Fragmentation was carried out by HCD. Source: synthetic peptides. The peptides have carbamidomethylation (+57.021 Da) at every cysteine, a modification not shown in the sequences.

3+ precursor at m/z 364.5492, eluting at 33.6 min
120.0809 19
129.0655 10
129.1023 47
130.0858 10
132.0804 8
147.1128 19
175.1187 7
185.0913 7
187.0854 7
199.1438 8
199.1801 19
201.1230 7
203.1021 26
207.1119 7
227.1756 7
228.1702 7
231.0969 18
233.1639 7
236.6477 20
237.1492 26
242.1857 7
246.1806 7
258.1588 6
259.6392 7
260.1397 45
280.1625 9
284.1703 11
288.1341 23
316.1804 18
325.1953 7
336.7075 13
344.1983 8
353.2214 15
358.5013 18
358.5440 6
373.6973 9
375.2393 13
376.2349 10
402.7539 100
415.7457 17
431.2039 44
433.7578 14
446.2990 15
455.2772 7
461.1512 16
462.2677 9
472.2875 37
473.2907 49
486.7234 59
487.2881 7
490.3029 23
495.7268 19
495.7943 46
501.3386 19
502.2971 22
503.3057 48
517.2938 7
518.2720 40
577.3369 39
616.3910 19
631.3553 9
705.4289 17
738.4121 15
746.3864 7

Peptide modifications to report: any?
No modification to report.

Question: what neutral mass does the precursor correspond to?
Neutral mass: 1090.626 Da; formula: (m/z − 1.00728) × 3.

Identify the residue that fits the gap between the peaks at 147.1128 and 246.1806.
A difference of 99.0678 is observed; it matches valine (V), residue mass 99.0684.

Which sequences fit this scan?
TWVKMSLVK
ID confidence: 99%

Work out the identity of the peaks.
129.10 y1-H2O
130.09 y1-NH3
147.11 y1
228.17 y2-H2O
246.18 y2
260.14 a2
288.13 b2
353.22 y6^2
358.54 parent-H2O^3
402.75 y7^2
446.30 y4
495.79 y8^2
577.34 y5
705.43 y6